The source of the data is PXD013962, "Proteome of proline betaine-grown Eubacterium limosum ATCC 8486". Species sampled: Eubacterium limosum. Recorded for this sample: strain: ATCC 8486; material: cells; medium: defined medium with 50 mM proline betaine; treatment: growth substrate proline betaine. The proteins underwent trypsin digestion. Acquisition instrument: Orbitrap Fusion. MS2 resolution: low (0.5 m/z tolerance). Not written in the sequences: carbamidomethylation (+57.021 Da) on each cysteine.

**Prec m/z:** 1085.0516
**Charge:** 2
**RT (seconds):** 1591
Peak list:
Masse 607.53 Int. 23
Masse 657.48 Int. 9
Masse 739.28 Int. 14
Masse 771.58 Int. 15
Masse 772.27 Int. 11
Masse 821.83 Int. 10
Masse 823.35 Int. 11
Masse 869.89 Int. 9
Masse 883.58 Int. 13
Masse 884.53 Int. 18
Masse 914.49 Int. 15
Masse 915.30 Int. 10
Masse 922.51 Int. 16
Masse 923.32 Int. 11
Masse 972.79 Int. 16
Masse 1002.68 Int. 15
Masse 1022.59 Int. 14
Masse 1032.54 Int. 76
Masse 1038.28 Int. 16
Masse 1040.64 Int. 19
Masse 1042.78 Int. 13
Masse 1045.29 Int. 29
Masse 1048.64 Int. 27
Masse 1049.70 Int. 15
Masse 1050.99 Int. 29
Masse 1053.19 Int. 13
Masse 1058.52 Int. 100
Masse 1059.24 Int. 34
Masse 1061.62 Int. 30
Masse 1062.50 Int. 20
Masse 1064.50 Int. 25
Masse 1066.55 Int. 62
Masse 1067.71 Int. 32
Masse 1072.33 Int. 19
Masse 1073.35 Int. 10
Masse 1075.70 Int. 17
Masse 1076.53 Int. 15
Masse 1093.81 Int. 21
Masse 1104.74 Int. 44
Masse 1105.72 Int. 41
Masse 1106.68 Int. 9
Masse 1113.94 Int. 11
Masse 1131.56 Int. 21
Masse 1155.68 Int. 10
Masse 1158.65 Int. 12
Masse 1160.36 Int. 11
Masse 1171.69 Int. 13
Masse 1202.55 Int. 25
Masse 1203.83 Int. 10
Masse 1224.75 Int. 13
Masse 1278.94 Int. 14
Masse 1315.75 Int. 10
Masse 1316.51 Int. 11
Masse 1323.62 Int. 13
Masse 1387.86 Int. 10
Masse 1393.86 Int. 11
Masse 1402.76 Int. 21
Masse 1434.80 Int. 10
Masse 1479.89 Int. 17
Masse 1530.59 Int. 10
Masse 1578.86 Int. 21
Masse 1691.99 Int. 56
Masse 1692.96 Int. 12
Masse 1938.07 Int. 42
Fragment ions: {"1691.99": "b16+", "1938.07": "b18+", "1202.55": "y11+", "1402.76": "y13+", "1131.56": "y10+", "1578.86": "b15+", "1479.89": "b14+", "922.51": "y17++", "914.49": "y8+", "1692.96": "b16+ iso1", "1315.75": "y12+", "915.30": "y8+ iso1"}
Assignment: LLVGQQQSIAGCHSVIMDGR
Confidence in the match: 0.99
Mods: only the fixed ones | Theoretical neutral mass: 2168.0830 Da | Share of listed intensity explained: 20% | Backbone bonds with an ion: 10 of 19 | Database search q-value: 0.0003 | Taxon: Eubacterium limosum | Order not fixed by the main ion series: L1-V3, G4-Q7, G11-C12, H13-S14, M17-D18, G19-R20